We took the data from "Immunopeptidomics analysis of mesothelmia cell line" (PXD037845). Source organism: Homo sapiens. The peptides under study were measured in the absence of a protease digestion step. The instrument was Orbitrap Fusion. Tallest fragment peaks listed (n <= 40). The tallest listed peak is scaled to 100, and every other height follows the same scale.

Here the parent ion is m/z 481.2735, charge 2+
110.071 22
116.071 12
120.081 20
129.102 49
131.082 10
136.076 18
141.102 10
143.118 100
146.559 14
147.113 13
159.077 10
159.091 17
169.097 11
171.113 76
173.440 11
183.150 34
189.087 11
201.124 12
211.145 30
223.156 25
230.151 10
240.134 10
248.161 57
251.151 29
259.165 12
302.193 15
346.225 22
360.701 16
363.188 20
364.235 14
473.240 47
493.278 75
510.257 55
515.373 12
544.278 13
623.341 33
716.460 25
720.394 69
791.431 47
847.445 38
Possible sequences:
  AVAPLFDTK 99%
Formula: C45H72N10O13 | Monoisotopic mass: 960.5280 Da | Intensity explained: 62% | Bonds covered: 7 of 8 | Residues whose order the peaks leave open: A1-V2
Annotated peaks:
110.071 22 ?
116.071 12 ?
120.081 20 F immonium
129.102 49 y_1-H2O+
131.082 10 ?
136.076 18 ?
141.102 10 internal-AP-CO
143.118 100 a_2+
146.559 14 ?
147.113 13 y_1+
159.077 10 ?
159.091 17 ?
169.097 11 internal-AP
171.113 76 b_2+
173.440 11 ?
183.150 34 internal-PL-CO
189.087 11 ?
201.124 12 ?
211.145 30 internal-PL
223.156 25 ?
230.151 10 y_2-H2O+
240.134 10 ?
248.161 57 y_2+
251.151 29 ?
259.165 12 ?
302.193 15 ?
346.225 22 ?
360.701 16 y_6++
363.188 20 y_3+
364.235 14 ?
473.240 47 internal-PLFD
493.278 75 ?
510.257 55 y_4+
515.373 12 ?
544.278 13 ?
623.341 33 y_5+
716.460 25 ?
720.394 69 y_6+
791.431 47 y_7+
847.445 38 ?